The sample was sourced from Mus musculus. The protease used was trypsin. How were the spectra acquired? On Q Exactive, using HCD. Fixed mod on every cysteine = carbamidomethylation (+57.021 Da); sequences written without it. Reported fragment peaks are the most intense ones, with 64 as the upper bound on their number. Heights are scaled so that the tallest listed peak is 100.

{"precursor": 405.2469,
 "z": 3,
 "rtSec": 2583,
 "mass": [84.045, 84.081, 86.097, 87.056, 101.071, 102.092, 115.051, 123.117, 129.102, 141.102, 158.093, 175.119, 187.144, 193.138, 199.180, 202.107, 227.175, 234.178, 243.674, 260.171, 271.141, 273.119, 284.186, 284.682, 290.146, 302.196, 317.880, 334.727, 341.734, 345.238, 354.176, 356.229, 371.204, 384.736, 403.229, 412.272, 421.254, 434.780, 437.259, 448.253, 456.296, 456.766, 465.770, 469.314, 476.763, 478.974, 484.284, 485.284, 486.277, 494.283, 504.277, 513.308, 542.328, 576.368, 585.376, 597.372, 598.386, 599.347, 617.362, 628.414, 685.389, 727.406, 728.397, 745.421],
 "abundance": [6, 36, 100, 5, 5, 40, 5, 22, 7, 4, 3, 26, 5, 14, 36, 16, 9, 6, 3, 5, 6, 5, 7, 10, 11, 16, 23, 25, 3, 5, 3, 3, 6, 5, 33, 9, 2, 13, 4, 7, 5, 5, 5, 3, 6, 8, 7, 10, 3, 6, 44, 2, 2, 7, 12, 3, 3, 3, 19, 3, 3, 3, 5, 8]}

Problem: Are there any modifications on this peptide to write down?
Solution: The answer is yes: a diglycine remnant of ubiquitin on K3.

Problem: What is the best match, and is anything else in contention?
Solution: IIK(gg)QLTLDR
Reliability: very strong, 99%
Competing matches: none in contention

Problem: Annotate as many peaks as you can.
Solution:
- immonium Q-NH3, 84.045
- immonium L/I, 86.097
- immonium Q, 101.071
- y1-NH3, 158.093
- y1, 175.119
- a2, 199.180
- b2, 227.175
- y2-NH3, 273.119
- y2, 290.146
- internal IK(gg), 356.229
- internal K(gg)Q, 371.204
- y3, 403.229
- b3, 469.314
- internal IK(gg)Q, 484.284
- y7++, 494.283
- y4, 504.277
- b4, 597.372
- y5-H2O, 599.347
- y5, 617.362
- y6-H2O, 727.406
- y6-NH3, 728.397
- y6, 745.421

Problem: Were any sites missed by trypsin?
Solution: Zero missed sites.

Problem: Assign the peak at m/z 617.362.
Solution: At m/z 617.362 the ion is y5, which denotes the last 5 residues (LTLDR), charge 1+.